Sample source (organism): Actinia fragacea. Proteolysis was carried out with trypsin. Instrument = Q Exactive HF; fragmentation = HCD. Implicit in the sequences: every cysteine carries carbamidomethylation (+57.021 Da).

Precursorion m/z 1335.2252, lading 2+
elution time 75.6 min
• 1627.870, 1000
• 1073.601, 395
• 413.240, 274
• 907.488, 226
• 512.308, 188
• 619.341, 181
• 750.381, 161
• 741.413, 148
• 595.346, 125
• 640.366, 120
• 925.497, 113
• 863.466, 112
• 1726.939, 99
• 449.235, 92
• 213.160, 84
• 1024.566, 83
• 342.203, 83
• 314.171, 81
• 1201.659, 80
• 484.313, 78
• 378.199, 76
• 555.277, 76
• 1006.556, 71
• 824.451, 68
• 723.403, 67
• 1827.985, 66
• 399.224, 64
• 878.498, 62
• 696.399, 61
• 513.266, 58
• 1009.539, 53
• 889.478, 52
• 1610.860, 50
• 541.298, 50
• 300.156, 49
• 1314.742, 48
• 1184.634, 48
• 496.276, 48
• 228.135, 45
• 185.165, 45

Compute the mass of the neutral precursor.
The neutral mass is 2668.436 Da, from (m/z − 1.00728) × 2.

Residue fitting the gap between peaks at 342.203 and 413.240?
The peaks are 71.037 apart, matching alanine (A) with residue mass 71.037.

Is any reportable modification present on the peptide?
No.

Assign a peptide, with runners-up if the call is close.
- VLEAVQTTTVPSEIQPLLMGLAGSSK (near certain)

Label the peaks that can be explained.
{"a2": 185.165, "b2": 213.160, "int VQ": 228.135, "int EAV": 300.156, "int LEA": 314.171, "b3": 342.203, "y4": 378.199, "int TTVP": 399.224, "b4": 413.240, "y5": 449.235, "a5": 484.313, "b5": 512.308, "int PSEIQ": 555.277, "y7": 619.341, "b6": 640.366, "b7-H2O": 723.403, "b7": 741.413, "y8": 750.381, "b8-H2O": 824.451, "y9": 863.466, "b9-H2O": 925.497, "b10-H2O": 1024.566, "y11": 1073.601, "y12-NH3": 1184.634, "y12": 1201.659, "y13": 1314.742, "y16": 1627.870, "y17": 1726.939, "y18": 1827.985}

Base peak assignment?
At m/z 1627.870: y16, corresponding to the last 16 residues (PSEIQPLLMGLAGSSK), charge 1+.

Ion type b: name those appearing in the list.
b2, b3, b4, b5, b6 and b7.